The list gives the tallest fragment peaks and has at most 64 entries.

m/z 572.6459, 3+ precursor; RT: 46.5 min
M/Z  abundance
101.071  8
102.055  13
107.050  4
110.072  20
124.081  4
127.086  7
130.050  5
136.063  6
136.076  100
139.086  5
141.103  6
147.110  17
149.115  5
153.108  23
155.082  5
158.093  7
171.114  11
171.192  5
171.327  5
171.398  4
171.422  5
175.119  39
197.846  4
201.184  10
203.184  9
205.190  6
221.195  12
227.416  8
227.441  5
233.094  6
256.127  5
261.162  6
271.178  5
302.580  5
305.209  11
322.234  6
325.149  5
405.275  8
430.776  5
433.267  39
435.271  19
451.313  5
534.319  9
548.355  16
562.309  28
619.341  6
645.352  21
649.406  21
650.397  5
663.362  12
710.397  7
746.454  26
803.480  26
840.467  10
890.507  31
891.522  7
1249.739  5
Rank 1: [iTRAQ8plex]-QETYSGPTLFLR
How sure: 99%
Modifications: an iTRAQ 8-plex tag on the N-terminus
Formula: C71[13C]7H122N19[15N]O23
Monoisotopic mass: 1714.9197 Da
Precursor mass error: -2.2 ppm
Explained intensity: 63%
Cleavages seen: 10 of 11
Taxon: Capra hircus
Order not fixed by the main ion series: F10-L11
Peak annotations: 101.071 (Imm-Q) | 102.055 (Imm-E) | 127.086 (GP-CO internal) | 136.076 (Imm-Y) | 155.082 (GP internal) | 158.093 (y1-NH3) | 175.119 (y1) | 256.127 (GPT internal) | 261.162 (LF internal) | 271.178 (y2-NH3) | 405.275 (a1) | 433.267 (b1) | 435.271 (y3) | 534.319 (a2) | 548.355 (y4) | 562.309 (b2) | 645.352 (b3-H2O) | 649.406 (y5) | 663.362 (b3) | 746.454 (y6) | 803.480 (y7) | 890.507 (y8)

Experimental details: Material from Capra hircus was analysed. Proteins were proteolysed with trypsin. Instrument for these spectra: Q Exactive HF.